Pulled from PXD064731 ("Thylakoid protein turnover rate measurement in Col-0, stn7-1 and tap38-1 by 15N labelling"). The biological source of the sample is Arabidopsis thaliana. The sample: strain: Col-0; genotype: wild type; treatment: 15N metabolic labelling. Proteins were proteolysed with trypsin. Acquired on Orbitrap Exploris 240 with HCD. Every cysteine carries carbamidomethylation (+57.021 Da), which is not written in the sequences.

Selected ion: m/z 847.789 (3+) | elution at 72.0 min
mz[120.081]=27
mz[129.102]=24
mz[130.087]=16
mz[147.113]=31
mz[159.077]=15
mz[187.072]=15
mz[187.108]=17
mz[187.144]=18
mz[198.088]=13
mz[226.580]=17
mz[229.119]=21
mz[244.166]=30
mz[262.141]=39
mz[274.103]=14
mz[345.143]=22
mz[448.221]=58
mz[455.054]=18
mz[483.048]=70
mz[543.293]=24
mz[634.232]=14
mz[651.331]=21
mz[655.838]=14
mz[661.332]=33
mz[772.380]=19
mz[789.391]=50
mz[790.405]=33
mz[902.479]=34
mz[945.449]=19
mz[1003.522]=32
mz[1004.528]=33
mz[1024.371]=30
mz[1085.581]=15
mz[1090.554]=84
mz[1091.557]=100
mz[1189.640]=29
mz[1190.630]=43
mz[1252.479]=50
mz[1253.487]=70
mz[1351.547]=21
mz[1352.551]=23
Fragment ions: 147.113 y1; 244.166 y2; 945.449 y8; 1085.581 b10; 543.293 b10 2+; 129.102 y1-H2O; 130.087 y1-NH3
Leading candidate: LRPTISTMNALITALCEGNQLPK - possible, 60%; or other - possible, 40%
Precursor neutral mass: 2540.345 Da
Apparently also in the isolation window: ASGESSDSSTDLDVVSTIQNVWDK (3+), giving 159.077 b2; 262.141 y2; 345.143 b4; 448.221 y3; 634.232 b7; 661.332 y5; 789.391 y6; 902.479 y7; 1003.522 y8; 1024.371 b11; 1090.554 y9; 1252.479 b13; 1351.547 b14